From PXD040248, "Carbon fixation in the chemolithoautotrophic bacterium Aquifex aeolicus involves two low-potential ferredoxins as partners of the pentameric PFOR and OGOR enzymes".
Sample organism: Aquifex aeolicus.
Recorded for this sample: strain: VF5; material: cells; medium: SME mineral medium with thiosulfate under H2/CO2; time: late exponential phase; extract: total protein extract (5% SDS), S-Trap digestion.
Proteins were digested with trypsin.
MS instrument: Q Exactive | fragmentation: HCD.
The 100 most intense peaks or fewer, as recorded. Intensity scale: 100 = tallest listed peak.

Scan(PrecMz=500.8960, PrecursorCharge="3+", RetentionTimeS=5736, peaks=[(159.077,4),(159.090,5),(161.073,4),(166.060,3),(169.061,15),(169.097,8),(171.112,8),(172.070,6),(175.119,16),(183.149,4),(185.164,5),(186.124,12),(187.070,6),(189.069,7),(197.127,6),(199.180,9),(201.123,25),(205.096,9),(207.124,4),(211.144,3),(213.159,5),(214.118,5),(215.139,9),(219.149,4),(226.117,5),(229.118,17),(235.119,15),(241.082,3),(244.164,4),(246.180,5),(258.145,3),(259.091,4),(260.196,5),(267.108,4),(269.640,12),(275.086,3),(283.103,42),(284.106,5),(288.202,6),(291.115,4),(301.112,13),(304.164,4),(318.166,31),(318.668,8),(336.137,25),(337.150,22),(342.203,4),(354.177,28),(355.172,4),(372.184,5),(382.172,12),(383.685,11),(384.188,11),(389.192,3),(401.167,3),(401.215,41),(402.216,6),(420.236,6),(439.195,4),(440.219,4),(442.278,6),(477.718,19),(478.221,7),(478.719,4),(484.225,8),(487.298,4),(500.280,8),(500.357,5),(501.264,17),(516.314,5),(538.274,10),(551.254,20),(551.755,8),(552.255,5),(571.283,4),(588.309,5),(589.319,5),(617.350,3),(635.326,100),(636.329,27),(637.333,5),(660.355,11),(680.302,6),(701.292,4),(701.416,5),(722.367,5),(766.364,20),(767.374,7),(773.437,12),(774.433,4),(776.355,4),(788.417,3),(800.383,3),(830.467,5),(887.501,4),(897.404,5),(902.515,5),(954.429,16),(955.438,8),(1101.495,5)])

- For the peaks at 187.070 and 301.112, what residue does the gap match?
  The difference is 114.042, which corresponds to asparagine (N), residue mass 114.043.

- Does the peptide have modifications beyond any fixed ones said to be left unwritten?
  No, there is none to report.

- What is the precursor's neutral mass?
  (m/z − 1.00728) × 3 = 1499.666 Da.

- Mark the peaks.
  - 175.119: y1
- 304.164: y2
- 401.215: y3
- 538.274: y4
- 269.640: y4^2+
- 635.326: y5
- 318.166: y5^2+
- 766.364: y6
- 383.685: y6^2+
- 897.404: y7
- 954.429: y8
- 477.718: y8^2+
- 1101.495: y9
- 551.254: y9^2+
- 187.070: b2
- 301.112: b3
- 169.061: b2-H2O
- 283.103: b3-H2O
- 382.172: b4-H2O
- 159.077: a2
- 161.073: int GM-CO
- 172.070: int GN
- 186.124: int NV-CO
- 189.069: int GM
- 205.096: int FG
- 207.124: int PH-CO
- 214.118: int NV
- 235.119: int PH
- 336.137: int FGM
- 284.106: b3-H2O iso1
- 318.668: y5^2+ iso1
- 384.188: y6^2+ iso1
- 402.216: y3 iso1
- 478.221: y8^2+ iso1
- 478.719: y8^2+ iso2
- 551.755: y9^2+ iso1
- 552.255: y9^2+ iso2
- 636.329: y5 iso1
- 637.333: y5 iso2
- 767.374: y6 iso1
- 955.438: y8 iso1

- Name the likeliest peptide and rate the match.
  - EGNVFGMMPHPER	0.99